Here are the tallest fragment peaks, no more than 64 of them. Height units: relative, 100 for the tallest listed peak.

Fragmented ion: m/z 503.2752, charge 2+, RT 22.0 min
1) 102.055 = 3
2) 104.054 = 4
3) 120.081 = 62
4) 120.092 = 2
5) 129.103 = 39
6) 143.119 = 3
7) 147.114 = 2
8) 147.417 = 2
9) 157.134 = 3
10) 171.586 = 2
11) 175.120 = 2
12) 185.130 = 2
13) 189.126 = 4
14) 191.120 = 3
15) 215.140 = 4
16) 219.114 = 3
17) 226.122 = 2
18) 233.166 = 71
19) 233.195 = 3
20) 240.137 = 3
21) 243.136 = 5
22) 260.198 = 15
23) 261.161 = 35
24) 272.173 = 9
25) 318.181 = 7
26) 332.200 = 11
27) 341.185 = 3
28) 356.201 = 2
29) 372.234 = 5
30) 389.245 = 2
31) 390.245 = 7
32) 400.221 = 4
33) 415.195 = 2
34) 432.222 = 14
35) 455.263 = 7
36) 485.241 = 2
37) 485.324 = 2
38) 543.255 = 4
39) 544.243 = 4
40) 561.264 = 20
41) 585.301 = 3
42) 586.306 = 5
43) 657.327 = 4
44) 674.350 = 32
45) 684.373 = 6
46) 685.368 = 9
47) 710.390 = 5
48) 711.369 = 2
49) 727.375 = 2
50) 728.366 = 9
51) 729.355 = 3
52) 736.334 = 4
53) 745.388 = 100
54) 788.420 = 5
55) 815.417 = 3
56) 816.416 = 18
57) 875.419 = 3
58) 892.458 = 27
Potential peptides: {"LFALENGNK": "very strong"}
Modified residues: none
Calculated mass: 1004.5291 Da
Error: +6.7 ppm
Cleavages seen: 8 of 8
Protein match: 7,8-dihydropterin-6-yl-methyl-4-(Beta-D-ribofuranosyl)aminobenzene 5'-phosphate synthase (SAMN02745219_02672, A0A1M6JQZ3)
Precursor neutral mass: 1004.536 Da
Labelled peaks: 102.055 [Imm-E], 120.081 [Imm-F], 129.103 [y1-H2O], 147.114 [y1], 157.134 [AL-CO internal], 185.130 [AL internal], 191.120 [FA-CO internal], 215.140 [LE-CO internal], 219.114 [FA internal], 233.166 [a2], 243.136 [LE internal], 261.161 [b2], 318.181 [y3], 332.200 [b3], 415.195 [y4-NH3], 432.222 [y4], 543.255 [y5-H2O], 544.243 [y5-NH3], 561.264 [y5], 657.327 [y6-NH3], 674.350 [y6], 727.375 [b7-H2O], 728.366 [b7-NH3], 745.388 [b7], 875.419 [y8-NH3], 892.458 [y8]

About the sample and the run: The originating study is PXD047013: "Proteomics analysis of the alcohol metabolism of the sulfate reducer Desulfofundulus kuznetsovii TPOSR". Organism of origin: Desulfofundulus sp. TPOSR. Digestion protease: trypsin. Instrument = Orbitrap Exploris 480; fragmentation = HCD.